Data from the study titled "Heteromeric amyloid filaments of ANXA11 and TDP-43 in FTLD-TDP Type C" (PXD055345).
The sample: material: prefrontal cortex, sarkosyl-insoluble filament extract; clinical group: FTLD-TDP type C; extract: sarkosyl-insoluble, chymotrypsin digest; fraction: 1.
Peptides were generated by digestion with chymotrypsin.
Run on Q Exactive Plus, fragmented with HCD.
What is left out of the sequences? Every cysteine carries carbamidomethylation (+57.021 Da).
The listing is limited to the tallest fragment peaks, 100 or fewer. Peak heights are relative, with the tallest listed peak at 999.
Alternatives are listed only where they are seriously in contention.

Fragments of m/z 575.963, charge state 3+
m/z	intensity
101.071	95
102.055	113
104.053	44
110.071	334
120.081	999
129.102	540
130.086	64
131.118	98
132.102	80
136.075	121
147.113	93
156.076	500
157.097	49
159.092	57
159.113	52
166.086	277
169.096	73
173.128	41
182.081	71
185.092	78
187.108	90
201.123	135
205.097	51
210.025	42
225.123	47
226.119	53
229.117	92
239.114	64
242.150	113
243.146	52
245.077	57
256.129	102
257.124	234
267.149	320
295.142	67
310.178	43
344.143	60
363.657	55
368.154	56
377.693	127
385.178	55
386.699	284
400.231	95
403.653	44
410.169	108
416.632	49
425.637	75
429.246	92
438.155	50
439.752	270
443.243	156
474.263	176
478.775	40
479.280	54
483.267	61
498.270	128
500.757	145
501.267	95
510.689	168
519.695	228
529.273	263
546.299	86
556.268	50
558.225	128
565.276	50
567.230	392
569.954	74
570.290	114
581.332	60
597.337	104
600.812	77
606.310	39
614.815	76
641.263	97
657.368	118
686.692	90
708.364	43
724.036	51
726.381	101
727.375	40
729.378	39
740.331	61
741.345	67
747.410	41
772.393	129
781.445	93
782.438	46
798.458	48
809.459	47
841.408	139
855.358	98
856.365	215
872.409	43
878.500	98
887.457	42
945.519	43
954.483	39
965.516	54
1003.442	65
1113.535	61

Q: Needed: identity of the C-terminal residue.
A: H, histidine.

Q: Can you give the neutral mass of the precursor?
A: That works out to 1724.867 Da: (m/z − 1.00728) × 3.

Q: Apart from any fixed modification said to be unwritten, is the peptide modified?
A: No.

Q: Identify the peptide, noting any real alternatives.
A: RSGVEKDLDEVLQTH (prob. 0.99)

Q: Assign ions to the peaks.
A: y1 at 156.076 | H immonium at 110.071 | b7²⁺ at 386.699 | b5 at 529.273 | y2 at 257.124 | b8²⁺ at 443.243 | b9²⁺ at 500.757 | y7 at 841.408 | b7 at 772.393 | y4 at 498.270 | b7-H2O²⁺ at 377.693 | b6 at 657.368 | parent-NH3³⁺ at 570.290 | E immonium at 102.055 | y5 at 597.337 | y6 at 726.381 | Q immonium at 101.071 | b4 at 400.231 | b11²⁺ at 614.815 | parent-H2O³⁺ at 569.954 | y2-H2O at 239.114 | int. DLD at 344.143 | y3-NH3 at 368.154 | y3 at 385.178 | b10-H2O²⁺ at 556.268 | b10²⁺ at 565.276 | y6-H2O at 708.364 | y8 at 954.483

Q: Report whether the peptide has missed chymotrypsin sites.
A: The missed-cleavage count is 2, with no cut after L8 and L12.

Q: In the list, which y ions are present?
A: y1, y2, y3, y4, y5, y6, y7 and y8.

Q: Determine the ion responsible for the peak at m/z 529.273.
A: m/z: 529.273 | Ion: b5 | Description: the first 5 residues (RSGVE), charge 1+

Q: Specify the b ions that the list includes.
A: b4, b5, b6, b7, b8, b9, b10 and b11.